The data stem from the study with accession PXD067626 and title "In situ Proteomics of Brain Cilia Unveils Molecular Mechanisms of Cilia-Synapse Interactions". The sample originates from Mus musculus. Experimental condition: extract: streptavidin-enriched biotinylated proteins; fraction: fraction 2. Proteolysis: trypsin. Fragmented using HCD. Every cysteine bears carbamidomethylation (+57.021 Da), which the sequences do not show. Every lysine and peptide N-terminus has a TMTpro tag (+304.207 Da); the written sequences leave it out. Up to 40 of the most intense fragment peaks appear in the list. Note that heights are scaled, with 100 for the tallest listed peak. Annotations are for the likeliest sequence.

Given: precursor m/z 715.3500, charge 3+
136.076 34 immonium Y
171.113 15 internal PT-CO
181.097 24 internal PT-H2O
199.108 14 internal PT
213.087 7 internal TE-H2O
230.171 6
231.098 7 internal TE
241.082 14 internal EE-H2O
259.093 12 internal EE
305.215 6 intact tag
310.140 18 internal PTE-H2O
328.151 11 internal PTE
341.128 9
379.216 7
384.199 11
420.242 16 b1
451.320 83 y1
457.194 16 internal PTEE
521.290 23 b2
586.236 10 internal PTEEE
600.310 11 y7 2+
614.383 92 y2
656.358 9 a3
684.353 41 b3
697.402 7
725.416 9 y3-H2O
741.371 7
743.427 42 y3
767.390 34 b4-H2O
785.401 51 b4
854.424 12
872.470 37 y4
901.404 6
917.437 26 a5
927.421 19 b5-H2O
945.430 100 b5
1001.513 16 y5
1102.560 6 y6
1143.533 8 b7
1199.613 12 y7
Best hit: DTYTCPTEEEYK (secure)
Precursor error: +0.2 ppm
Share of listed intensity explained: 93%
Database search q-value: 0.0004
Protein: Geranylgeranyl pyrophosphate synthase (Ggps1, Q9WTN0)
Organism: Mus musculus
Neutral mass: 2143.028 Da